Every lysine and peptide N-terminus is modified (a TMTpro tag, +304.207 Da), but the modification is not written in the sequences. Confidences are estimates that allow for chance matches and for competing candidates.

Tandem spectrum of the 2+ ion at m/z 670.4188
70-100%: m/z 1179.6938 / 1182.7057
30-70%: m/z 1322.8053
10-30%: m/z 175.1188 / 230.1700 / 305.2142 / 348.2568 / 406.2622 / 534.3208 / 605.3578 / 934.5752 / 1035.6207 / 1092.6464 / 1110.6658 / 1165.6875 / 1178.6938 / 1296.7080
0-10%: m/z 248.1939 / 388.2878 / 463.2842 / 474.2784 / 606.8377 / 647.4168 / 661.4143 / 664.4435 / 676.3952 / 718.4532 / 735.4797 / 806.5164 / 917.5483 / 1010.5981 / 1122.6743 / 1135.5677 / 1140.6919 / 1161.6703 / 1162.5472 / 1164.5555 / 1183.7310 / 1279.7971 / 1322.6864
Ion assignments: 175.1188 -> y1, 664.4435 -> y3, 735.4797 -> y4, 806.5164 -> y5, 934.5752 -> y7, 406.2622 -> b1, 463.2842 -> b2, 534.3208 -> b3, 605.3578 -> b4, 676.3952 -> b5, 647.4168 -> y3-NH3, 718.4532 -> y4-NH3, 917.5483 -> y7-NH3, 661.4143 -> p-H2O^2, 305.2142 -> tag ion
Likeliest peptide: TGAAAGKR
Conf.: 99%
Next best: none close
Error: +0.1 ppm; Intensity explained: 26%; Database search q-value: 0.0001; Taxon: Mus musculus; Precursor neutral mass: 1338.823 Da

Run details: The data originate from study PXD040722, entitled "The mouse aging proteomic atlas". Taxonomy: Mus musculus. Recorded for this sample: strain: C57BL/6J; genotype: wild type; mixed in run: ages 6, 15, 24 and 30 months. Digested with trypsin. The mass spectrometer was Orbitrap Fusion Lumos.